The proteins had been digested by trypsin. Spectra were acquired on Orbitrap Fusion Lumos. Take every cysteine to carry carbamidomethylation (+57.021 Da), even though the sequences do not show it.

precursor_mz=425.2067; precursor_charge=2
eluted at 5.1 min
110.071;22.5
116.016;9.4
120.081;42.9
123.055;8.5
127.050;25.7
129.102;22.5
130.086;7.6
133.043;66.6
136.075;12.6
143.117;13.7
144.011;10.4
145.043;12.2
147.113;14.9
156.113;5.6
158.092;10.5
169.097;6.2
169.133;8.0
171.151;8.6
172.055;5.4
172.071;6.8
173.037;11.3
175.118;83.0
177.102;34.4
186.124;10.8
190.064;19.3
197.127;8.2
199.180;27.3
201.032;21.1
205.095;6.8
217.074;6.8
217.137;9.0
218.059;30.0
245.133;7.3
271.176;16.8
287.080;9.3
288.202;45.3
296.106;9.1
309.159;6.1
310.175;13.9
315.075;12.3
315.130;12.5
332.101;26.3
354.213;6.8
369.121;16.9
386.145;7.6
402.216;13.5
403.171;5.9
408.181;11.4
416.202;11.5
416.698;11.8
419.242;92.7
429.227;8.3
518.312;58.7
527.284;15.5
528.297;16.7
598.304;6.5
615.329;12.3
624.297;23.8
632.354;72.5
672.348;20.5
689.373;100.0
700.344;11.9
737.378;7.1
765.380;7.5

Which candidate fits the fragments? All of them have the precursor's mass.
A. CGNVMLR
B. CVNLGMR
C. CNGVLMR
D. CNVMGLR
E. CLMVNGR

A = CGNVMLR.

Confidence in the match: 99%
Fragment ions:
  133.04 a1
  158.09 y1-NH3
  172.07 int. GN
  175.12 y1
  190.06 a2
  217.14 int. ML-CO
  218.06 b2
  245.13 int. ML
  271.18 y2-NH3
  288.20 y2
  315.08 b3-NH3
  332.10 b3
  402.22 y3-NH3
  416.20 p-H2O^2+
  419.24 y3
  518.31 y4
  615.33 y5-NH3
  632.35 y5
  672.35 y6-NH3
  689.37 y6